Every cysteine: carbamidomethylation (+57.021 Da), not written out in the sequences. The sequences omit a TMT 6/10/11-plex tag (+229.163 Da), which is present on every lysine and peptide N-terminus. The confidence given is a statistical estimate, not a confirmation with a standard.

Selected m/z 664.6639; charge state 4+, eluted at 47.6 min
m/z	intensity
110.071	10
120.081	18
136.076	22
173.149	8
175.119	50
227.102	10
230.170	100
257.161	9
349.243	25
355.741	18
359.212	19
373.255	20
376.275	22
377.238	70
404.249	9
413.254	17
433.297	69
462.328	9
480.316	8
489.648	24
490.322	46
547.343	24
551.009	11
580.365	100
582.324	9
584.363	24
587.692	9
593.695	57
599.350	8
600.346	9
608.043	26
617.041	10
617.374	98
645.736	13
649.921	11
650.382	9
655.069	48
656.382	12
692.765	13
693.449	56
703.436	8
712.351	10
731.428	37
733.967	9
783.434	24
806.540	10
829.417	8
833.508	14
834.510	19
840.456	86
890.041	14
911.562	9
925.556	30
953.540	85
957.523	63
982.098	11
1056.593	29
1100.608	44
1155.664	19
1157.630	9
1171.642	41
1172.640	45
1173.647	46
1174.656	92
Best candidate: EPQKKPAPSQALLFGK
Estimated confidence: 0.99
Mods: only the fixed ones
Formula: C112[13C]16H211N25[15N]4O30
Monoisotopic mass: 2654.6295 Da
Precursor error: -1.1 ppm
Intensity explained: 38%
Bond coverage: 10 of 15
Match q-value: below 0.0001
Precursor neutral mass: 2654.626 Da
Labelled peaks:
120.081,F immonium
230.170,tag ion
359.212,b1
376.275,y1
433.297,y2
489.648,b7^3
551.009,b9^3
580.365,y3
593.695,b10^3
617.374,b11^3
649.921,b5^2
655.069,b12^3
692.765,b13^3
693.449,y4
733.967,b7^2
806.540,y5
890.041,b10^2
925.556,b11^2
982.098,b12^2
Probable co-eluting peptide: FIGPSPEVVR (2+, m/z 665.39): y1 175.119, y3 373.255, b2 490.322, b3 547.343, y5 599.350, b5 731.428, y7 783.434, y8 840.456, y9 953.540, b7 957.523, b8 1056.593, b9 1155.664

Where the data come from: The sample was taken from Mus musculus. Sample conditions: strain: C57BL/6N; sex: male and female mixed in TMT set. For digestion, trypsin was used. Setup: Orbitrap Exploris 240, HCD.